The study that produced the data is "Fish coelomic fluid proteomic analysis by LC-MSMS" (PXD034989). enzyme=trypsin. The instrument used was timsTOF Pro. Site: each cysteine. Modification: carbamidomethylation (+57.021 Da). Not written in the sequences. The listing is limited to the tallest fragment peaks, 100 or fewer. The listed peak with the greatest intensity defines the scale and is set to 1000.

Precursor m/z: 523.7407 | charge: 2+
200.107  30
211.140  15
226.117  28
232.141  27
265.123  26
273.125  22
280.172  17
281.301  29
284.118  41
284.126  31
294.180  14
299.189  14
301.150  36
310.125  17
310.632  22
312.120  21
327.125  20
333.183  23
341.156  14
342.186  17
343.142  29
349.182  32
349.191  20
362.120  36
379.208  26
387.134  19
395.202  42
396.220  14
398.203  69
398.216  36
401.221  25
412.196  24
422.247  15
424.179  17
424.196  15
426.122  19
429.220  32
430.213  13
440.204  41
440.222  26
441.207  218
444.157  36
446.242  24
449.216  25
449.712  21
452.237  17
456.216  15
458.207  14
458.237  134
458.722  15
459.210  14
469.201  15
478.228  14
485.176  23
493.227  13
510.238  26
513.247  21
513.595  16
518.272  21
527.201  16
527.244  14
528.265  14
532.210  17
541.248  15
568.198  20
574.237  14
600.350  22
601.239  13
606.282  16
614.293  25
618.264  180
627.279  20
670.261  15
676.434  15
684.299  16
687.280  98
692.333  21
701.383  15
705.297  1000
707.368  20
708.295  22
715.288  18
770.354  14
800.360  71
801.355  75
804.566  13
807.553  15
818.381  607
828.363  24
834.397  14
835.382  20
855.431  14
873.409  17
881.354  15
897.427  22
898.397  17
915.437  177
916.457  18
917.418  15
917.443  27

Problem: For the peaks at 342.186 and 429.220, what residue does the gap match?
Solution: The residue matching the gap of 87.034 is serine (S), residue mass 87.032.

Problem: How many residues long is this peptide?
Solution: Residues: 9.

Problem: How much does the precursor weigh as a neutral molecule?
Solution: Take the m/z, subtract 1.00728, multiply what remains by 2, and you get 1045.467 Da.

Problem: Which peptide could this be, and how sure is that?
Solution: MPLSCPEGR
Conf.: 0.99

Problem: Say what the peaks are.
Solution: 232.141 is y2, 284.126 is internal PEG, 342.186 is b3, 387.134 is internal CPE, 401.221 is a4, 429.220 is b4, 440.222 is y4-18, 441.207 is y4-17, 444.157 is internal CPEG, 449.216 is y8-18^2, 449.712 is y8-17^2, 458.207 is internal PLSC, 458.237 is y4, 601.239 is y5-17, 618.264 is y5, 684.299 is internal PLSCPE, 687.280 is y6-18, 705.297 is y6, 800.360 is y7-18, 801.355 is y7-17, 818.381 is y7, 897.427 is y8-18, 898.397 is y8-17, 915.437 is y8